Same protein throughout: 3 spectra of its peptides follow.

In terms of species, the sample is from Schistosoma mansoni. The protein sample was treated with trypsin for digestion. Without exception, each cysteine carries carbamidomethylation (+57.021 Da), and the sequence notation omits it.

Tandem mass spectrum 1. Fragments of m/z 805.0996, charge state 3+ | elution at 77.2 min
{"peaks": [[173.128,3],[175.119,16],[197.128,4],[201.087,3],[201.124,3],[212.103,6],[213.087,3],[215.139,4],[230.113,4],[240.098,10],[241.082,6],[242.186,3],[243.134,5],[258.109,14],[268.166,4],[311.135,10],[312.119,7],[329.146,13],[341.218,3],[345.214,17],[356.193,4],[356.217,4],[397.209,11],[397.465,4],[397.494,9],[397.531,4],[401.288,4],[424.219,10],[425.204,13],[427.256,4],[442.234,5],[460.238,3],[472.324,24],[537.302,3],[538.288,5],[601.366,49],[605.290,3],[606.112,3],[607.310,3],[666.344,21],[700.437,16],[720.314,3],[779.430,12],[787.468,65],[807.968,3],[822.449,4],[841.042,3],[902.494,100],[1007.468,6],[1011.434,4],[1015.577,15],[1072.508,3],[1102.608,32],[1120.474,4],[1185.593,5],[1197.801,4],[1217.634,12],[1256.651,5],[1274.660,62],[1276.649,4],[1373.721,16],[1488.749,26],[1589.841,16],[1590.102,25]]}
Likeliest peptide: QEALLEIKDVGDSLDSVEALIR [0.99]
Matched peaks:
173.128 int SL-CO
175.119 y1+
201.087 int EA
201.124 int SL
215.139 int LE-CO
230.113 a2+
240.098 b2-H2O+
241.082 b2-NH3+
242.186 int IK
243.134 int LE
258.109 b2+
311.135 b3-H2O+
312.119 b3-NH3+
329.146 b3+
356.217 int LLE
401.288 y3+
424.219 b4-H2O+
425.204 b4-NH3+
427.256 int EALL
442.234 b4+
472.324 y4+
537.302 b5-H2O+
538.288 b5-NH3+
601.366 y5+
666.344 b6-H2O+
700.437 y6+
779.430 b7-H2O+
787.468 y7+
902.494 y8+
1015.577 y9+
1102.608 y10+
1217.634 y11+
1256.651 y12-H2O+
1274.660 y12+
1373.721 y13+
1488.749 y14+

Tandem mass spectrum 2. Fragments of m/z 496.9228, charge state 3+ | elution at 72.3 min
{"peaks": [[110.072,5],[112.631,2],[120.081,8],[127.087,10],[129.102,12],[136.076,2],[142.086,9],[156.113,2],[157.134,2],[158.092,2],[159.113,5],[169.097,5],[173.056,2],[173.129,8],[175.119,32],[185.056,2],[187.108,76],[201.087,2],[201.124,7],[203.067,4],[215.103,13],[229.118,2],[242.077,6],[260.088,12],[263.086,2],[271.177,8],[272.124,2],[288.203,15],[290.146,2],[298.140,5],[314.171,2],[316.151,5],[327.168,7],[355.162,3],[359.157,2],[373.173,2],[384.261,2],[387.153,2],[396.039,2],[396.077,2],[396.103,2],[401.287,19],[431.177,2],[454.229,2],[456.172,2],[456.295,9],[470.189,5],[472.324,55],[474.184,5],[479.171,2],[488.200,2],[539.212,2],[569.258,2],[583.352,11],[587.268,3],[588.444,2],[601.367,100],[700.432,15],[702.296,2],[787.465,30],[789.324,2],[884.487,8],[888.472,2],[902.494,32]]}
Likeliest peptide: DVGDSLDSVEALIR [0.99]
Matched peaks:
158.092 y1-NH3+
173.056 int GD
173.129 int SL-CO
175.119 y1+
185.056 int DS-H2O
187.108 a2+
201.087 int EA
201.124 int SL
203.067 int DS
215.103 b2+
229.118 int LD
242.077 int GDS-H2O
260.088 int GDS
271.177 y2-NH3+
272.124 b3+
288.203 y2+
298.140 int DSL-H2O
314.171 int EAL
316.151 int DSL
359.157 a4+
373.173 int GDSL
384.261 y3-NH3+
387.153 b4+
401.287 y3+
431.177 int DSLD
456.172 b5-H2O+
472.324 y4+
474.184 b5+
569.258 b6-H2O+
583.352 y5-H2O+
587.268 b6+
601.367 y5+
700.432 y6+
702.296 b7+
787.465 y7+
789.324 b8+
884.487 y8-H2O+
902.494 y8+

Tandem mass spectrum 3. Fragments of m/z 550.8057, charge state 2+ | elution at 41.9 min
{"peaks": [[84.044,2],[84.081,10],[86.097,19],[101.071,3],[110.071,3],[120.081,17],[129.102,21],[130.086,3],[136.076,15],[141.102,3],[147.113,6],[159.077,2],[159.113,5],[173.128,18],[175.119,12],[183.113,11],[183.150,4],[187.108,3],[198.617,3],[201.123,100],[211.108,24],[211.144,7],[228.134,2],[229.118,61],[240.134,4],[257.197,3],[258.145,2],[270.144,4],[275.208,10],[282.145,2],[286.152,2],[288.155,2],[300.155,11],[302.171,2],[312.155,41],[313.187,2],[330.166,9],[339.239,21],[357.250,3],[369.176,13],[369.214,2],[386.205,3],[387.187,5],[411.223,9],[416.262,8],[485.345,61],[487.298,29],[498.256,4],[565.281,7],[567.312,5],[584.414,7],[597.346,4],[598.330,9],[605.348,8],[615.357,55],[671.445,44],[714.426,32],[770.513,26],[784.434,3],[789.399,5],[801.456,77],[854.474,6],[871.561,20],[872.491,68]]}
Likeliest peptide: DLASVQALQR [0.99]
Matched peaks:
84.044 Q-NH3 immonium
86.097 L/I immonium
101.071 Q immonium
159.077 int AS
159.113 int SV-CO
175.119 y1+
187.108 int SV
201.123 a2+
211.108 b2-H2O+
228.134 int VQ
229.118 b2+
240.134 int ASV-H2O
258.145 int ASV
282.145 b3-H2O+
286.152 y2-NH3+
300.155 b3+
313.187 int QAL
369.176 b4-H2O+
386.205 int ASVQ
387.187 b4+
416.262 y3+
487.298 y4+
598.330 y5-NH3+
615.357 y5+
714.426 y6+
784.434 y7-NH3+
801.456 y7+
872.491 y8+

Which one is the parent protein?
Spectrin alpha chain (A0A5K4F8H0).